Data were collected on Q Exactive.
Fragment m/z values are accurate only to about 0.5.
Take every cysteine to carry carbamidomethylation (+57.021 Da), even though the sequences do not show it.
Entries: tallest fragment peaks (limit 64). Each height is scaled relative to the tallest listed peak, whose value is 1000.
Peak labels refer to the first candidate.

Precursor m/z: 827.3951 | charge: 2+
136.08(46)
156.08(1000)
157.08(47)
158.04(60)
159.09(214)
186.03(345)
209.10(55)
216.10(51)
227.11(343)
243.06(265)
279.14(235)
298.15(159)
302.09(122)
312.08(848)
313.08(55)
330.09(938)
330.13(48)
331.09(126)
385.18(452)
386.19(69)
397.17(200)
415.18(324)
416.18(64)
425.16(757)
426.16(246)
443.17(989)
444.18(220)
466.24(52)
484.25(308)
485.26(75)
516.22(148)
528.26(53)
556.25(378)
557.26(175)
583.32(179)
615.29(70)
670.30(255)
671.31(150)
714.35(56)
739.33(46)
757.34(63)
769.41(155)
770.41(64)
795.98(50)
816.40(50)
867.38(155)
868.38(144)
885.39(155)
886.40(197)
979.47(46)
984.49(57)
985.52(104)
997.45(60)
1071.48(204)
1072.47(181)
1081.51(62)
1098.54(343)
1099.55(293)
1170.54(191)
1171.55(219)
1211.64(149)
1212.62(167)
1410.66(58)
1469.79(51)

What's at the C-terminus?
Arginine, i.e. R.

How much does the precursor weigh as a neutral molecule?
Mass (neutral) 1652.776 Da, computed as (m/z − 1.00728) × 2.

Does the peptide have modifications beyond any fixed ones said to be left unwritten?
Yep: phosphorylation on T12.

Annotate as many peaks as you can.
484.25 is y3, 243.06 is b2, 1170.54 is b11, 158.04 is y1-NH3, 466.24 is y3-H2O, 885.39 is y8-H3PO4, 443.17 is y8-H3PO4++, 769.41 is b7-NH3, 1081.51 is b10-H2O, 984.49 is a9, 1071.48 is a10, 485.26 is y3 isotope

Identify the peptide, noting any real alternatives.
ELENANDLLSAT(ph)KR, 0.95; or ELENANDLLS(ph)ATKR, 0.05

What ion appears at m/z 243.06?
mz=243.06; ion=b2; description=the first 2 residues (EL), charge 1+

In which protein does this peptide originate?
Nucleoprotein TPR (TPR, P12270), residues 352 to 365.